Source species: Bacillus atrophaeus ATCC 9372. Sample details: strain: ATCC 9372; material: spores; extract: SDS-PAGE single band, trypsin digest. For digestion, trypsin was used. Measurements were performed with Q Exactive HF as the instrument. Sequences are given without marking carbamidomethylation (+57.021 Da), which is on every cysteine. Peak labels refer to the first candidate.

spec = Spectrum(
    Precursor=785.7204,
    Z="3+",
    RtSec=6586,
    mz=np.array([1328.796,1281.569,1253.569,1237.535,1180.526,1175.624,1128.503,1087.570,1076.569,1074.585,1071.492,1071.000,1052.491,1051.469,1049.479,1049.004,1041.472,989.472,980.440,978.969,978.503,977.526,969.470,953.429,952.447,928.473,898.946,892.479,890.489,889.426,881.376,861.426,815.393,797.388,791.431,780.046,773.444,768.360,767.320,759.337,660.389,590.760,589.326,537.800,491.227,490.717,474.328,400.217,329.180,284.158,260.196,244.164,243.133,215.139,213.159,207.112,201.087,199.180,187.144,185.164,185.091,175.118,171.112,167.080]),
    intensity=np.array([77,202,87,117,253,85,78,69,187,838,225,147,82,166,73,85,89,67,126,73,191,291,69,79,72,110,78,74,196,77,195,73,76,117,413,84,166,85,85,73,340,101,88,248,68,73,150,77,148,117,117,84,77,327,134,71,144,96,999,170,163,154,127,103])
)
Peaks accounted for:
260.196	y2 +IK
187.144	y3++ +L
474.328	y4 +T
660.389	y6 +GE
791.431	y7 +M
890.489	y8 +V
977.526	y9 +S
1074.585	y10 +P
537.800	y10++
1175.624	y11 +T
1071.000	y20++
215.139	b2 +TL
329.180	b3 +N
400.217	b4 +A
881.376	b8
980.440	b9 +V
1051.469	b10 +A
1180.526	b11 +E
1281.569	b12 +T
861.426	y16-NH3++
969.470	y18-H2O++
952.447	a9
1253.569	a12
780.046	prec-NH3+++
167.080	int PS-H2O
171.112	int GI
185.091	int PS
201.087	int AE
284.158	int PSV
1071.492	y20++ iso1
Proposed sequence: TLNACGIEVAETPSVMGETLIK plus a sodium ion in place of a proton (+21.982 Da), site not determined (0.90)
Protein match: Succinate--CoA ligase [ADP-forming] subunit alpha (sucD, A0ABM5LWL2) | Location: 265-286 | Taxon: Bacillus atrophaeus | Measured neutral mass: 2354.139 Da